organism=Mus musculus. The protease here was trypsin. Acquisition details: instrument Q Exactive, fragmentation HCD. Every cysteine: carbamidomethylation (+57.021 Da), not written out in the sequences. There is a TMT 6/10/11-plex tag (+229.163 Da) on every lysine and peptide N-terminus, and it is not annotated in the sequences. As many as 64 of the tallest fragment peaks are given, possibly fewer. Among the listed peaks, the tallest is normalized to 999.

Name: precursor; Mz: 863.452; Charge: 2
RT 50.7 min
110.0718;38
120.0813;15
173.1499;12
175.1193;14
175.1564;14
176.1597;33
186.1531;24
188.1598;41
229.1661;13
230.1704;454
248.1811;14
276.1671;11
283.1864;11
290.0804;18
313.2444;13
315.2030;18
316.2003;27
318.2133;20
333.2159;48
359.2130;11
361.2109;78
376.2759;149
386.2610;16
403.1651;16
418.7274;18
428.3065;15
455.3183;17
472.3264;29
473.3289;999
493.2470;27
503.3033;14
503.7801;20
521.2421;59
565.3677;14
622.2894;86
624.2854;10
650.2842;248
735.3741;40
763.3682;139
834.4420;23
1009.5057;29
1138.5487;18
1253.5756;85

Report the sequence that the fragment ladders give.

From precursor m/z 863.452 and charge 2+, the neutral mass comes to 1724.889 Da.

b series read N-terminus first; origin at a proton (1.007):
b1 361.2109: +360.2036 = M with the terminal +229.16
b2 521.2421: +160.0312 = C(+57.02)
b3 650.2842: +129.0421 = E
b4 763.3682: +113.0840 = L/I
b6 1009.5057: +246.1375 = a gap that may be F + V (this step gives no order)
b7 1138.5487: +129.0430 = E
b8 1253.5756: +115.0269 = D
Gap from the last b ion to MH+ - H2O: 454.31 = a gap that may be K(+229.16) + P (this step gives no order)

What the steps support is MCEL{246.1375}ED{454.31}; they leave the rest open. L = Leu or Ile.

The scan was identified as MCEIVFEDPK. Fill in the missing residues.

246.1375 = VF (calculated 246.137)
454.31 = PK[+229.1629] (calculated 454.311)
The peptide's calculated mass is 1724.888 Da.

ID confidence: 99%
Assignments: y2 at 473.3289; tag ion at 230.1704; b3 at 650.2842; y1 at 376.2759; b4 at 763.3682; a3 at 622.2894; b8 at 1253.5756; b1 at 361.2109; b2 at 521.2421; a1 at 333.2159; a4 at 735.3741; b6 at 1009.5057; a2 at 493.2470; int. CE at 290.0804; b7 at 1138.5487; y2-18 at 455.3183; int. CEI at 403.1651; Imm-F at 120.0813